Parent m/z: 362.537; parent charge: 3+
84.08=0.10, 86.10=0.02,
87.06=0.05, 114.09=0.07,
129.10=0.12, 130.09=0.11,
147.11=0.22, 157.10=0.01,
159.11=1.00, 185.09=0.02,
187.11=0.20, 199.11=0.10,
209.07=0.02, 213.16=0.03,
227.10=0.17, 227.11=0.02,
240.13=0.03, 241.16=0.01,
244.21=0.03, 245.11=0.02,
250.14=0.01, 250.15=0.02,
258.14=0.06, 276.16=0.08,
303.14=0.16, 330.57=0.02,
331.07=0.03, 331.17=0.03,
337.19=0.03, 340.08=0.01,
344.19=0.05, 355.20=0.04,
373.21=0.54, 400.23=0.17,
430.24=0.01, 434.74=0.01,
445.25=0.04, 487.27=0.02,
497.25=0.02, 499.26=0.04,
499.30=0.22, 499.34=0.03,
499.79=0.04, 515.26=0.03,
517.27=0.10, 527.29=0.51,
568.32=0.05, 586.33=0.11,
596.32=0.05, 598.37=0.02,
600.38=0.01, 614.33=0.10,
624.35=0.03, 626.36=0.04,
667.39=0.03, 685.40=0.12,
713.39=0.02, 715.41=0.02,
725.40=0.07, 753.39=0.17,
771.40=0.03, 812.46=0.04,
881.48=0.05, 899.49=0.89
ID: SVSRSPVPEK, 99%
PTMs: none; Calculated mass: 1084.5877 Da; Intensity explained: 67%; Cleavages seen: 9 of 9; Organism: Homo sapiens; Precursor neutral mass: 1084.589 Da; Order not fixed by the main ion series: none
Annotated peaks:
  159.11 a2
  899.49 y8
  373.21 y3
  147.11 y1
  187.11 b2
  227.10 int. PE
  129.10 y1-H2O
  685.40 a7
  130.09 y1-NH3
  586.33 a6
  199.11 int. PE-CO
  614.33 b6
  84.08 immonium K-NH3
  517.27 b5
  276.16 y2
  258.14 y2-H2O
  596.32 b6-H2O
  881.48 y8-H2O
  499.26 b5-H2O
  499.79 y9++
  812.46 y7
  355.20 y3-H2O
  331.17 int. SRS
  713.39 b7
  185.09 int. SP
  430.24 b4
  157.10 int. SP-CO
  250.14 b5-H2O++

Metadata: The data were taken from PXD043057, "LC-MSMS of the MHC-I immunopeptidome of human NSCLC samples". The sample was prepared from Homo sapiens. Experimental condition: material: lung tumor tissue; clinical group: non-small cell lung carcinoma; extract: MHC class I immunoprecipitation (W6/32), eluted peptides. These are peptides measured without any protease digest. Data acquired on orbitrap.